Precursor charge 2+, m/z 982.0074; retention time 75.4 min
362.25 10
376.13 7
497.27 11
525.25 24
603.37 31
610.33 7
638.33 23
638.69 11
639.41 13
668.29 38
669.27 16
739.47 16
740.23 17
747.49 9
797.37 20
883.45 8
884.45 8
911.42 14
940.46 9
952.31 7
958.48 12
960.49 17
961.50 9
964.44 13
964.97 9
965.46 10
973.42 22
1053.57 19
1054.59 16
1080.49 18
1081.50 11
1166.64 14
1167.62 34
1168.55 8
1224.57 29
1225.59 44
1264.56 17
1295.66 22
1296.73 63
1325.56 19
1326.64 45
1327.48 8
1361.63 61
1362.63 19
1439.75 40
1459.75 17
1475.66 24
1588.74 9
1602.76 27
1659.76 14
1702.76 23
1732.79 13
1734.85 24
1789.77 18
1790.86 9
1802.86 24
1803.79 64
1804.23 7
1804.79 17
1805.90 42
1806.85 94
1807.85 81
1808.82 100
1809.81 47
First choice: (tmtpro)-GYLTGSGLLEYNESR, confident
Mods: a TMTpro tag on the N-terminus
Precursor mass error: -0.8 ppm
Backbone bonds with an ion: 10 of 14
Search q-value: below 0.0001
Protein: Phosphoribosylaminoimidazole-succinocarboxamide synthase (purC, A0A291QAU1)
Residues: 114-128
Organism: Streptomyces formicae
Order not fixed by the main ion series: Y11-R15
Ion assignments: 668.29 [y5]; 797.37 [y6 +E]; 1080.49 [y9 +GLL]; 1167.62 [y10 +S]; 1224.57 [y11 +G]; 1325.56 [y12 +T]; 362.25 [b1 +(tmtpro)-G]; 525.25 [b2 +Y]; 638.33 [b3 +L]; 739.47 [b4 +T]; 883.45 [b6 +GS]; 940.46 [b7 +G]; 1053.57 [b8 +L]; 1166.64 [b9 +L]; 1295.66 [b10 +E]; 497.27 [a2]; 610.33 [a3]; 669.27 [y5 iso1]; 1054.59 [b8 iso1]; 1081.50 [y9 iso1]; 1168.55 [y10 iso1]

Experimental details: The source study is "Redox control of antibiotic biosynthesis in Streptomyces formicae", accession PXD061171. Sample: Streptomyces formicae. Sample conditions: material: whole-cell biomass; medium: SFM agar; time: 5 days growth. Digestion was done with trypsin. Fragment spectra were generated by CID and measured on Orbitrap Eclipse. Fragment m/z values are accurate only to about 0.5.